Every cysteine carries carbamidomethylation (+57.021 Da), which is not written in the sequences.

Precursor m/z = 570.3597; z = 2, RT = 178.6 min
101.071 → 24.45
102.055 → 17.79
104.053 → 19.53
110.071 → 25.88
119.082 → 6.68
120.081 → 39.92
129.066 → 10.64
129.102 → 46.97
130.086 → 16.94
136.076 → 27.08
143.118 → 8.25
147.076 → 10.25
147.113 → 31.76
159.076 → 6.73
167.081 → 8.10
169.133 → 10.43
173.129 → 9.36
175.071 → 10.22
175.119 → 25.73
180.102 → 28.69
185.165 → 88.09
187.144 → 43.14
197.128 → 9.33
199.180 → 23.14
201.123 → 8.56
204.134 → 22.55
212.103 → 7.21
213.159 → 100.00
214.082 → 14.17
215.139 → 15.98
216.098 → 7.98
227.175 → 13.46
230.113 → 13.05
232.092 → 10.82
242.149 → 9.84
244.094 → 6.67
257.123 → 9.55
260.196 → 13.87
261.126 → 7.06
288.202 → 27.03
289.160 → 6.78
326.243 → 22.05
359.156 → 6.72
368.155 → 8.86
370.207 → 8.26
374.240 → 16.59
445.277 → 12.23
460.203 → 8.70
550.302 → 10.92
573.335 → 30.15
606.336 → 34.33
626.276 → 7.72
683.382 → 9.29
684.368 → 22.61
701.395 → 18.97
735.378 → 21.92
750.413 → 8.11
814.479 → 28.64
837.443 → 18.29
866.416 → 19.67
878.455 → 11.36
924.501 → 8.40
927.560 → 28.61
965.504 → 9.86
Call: IVILQGAAGIGK (confidence 0.99)
Calculated mass: 1138.7074 Da
Precursor error: -2.2 ppm
Backbone bonds with an ion: 8 of 11
Protein match: NACHT, LRR and PYD domains-containing protein 1 (NLRP1, Q9C000)
Protein's organism: Homo sapiens
Precursor neutral mass: 1138.705 Da
Identified fragments: b2 at 213.159, a2 at 185.165, y1-H2O at 129.102, y1 at 147.113, y7 at 573.335, y9 at 814.479, y10 at 927.560, imm. Q at 101.071, y8-NH3 at 684.368, y2 at 204.134, b3 at 326.243, y8 at 701.395, y1-NH3 at 130.086, y4 at 374.240, y5 at 445.277, internal AGI at 242.149, internal QGA at 257.123, internal LQGA at 370.207

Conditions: The sample was sourced from Homo sapiens. Conditions of this sample: material: cell line; strain: TYKNUCP. Protease: trypsin. Fragmentation by HCD.